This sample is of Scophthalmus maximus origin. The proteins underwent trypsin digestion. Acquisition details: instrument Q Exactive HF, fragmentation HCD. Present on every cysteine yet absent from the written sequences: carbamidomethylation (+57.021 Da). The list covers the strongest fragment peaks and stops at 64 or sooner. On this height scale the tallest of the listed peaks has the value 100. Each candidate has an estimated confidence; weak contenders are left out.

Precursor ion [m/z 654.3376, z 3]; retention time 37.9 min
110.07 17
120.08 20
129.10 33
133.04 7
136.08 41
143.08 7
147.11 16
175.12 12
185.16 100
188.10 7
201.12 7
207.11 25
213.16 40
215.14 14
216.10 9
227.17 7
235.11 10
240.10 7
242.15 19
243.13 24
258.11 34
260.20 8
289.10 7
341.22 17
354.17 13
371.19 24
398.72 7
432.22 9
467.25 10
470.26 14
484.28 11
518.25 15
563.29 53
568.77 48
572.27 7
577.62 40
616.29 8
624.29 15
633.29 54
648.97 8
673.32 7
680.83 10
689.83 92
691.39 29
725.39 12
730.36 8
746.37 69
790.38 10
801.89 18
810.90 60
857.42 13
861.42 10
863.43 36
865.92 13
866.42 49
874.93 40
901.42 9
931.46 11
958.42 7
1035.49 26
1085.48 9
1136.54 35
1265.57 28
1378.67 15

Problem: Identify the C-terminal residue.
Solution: Arginine (R)

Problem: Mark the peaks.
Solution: 175.12 is y1, 563.29 is y5, 691.39 is y6, 863.43 is y8, 432.22 is y8 2+, 1035.49 is y10, 518.25 is y10 2+, 1136.54 is y11, 568.77 is y11 2+, 1265.57 is y12, 633.29 is y12 2+, 1378.67 is y13, 689.83 is y13 2+, 746.37 is y14 2+, 810.90 is y15 2+, 874.93 is y16 2+, 931.46 is y17 2+, 213.16 is b2, 341.22 is b3, 470.26 is b4, 624.29 is y12-H2O 2+, 680.83 is y13-H2O 2+, 801.89 is y15-H2O 2+, 865.92 is y16-H2O 2+, 866.42 is y16-NH3 2+, 185.16 is a2, 215.14 is internal EI-CO, 227.17 is internal IL, 240.10 is internal QE-H2O, 242.15 is internal LQ, 243.13 is internal EI, 258.11 is internal QE, 371.19 is internal LQE, 484.28 is internal LQEI, 120.08 is immonium F

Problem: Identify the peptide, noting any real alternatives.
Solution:
  VLQEILETGDGDKPSGFR	0.99

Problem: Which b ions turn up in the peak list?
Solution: b2, b3 and b4.

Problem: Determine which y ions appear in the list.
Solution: y1, y5, y6, y8, y10, y11, y12, y13, y14, y15, y16 and y17.